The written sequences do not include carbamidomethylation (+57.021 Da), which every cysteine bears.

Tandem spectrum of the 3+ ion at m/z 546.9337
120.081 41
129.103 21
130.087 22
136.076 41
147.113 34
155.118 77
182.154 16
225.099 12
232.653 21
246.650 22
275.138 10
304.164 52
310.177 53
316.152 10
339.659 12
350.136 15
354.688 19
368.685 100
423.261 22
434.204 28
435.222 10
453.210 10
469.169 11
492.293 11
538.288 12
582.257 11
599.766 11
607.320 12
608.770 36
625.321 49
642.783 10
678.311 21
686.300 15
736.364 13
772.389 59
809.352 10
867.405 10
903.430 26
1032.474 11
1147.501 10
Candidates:
- [+42.0106]-LISHNEMFSDIYK (very strong)
Formula: C74H111N17O23S | Calculated monoisotopic mass: 1637.7759 Da | Error: +2.0 ppm | Intensity explained: 70% | Protein: Putative translationally-controlled tumor protein-like protein TPT1P8 (TPT1P8, Q9HAU6) | Position in protein: 7-19 | Organism: Homo sapiens | Precursor neutral mass: 1637.779 Da | Order taken from the database: L1-N5
Fragment ions: b6(2+) = 368.685; y6 = 772.389; y2 = 310.177; b5(2+) = 304.164; y5 = 625.321; Imm-F = 120.081; Imm-Y = 136.076; b10(2+) = 608.770; y1 = 147.113; b7(2+) = 434.204; y7 = 903.430; y3 = 423.261; y1-NH3 = 130.087; y1-H2O = 129.103; int(FSD) = 350.136; b6 = 736.364; b5 = 607.320; y4 = 538.288; int(SH) = 225.099; b10-H2O(2+) = 599.766; y8 = 1032.474; int(SDI) = 316.152; b7 = 867.405

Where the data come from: Source organism: Homo sapiens. Fragmentation method: HCD.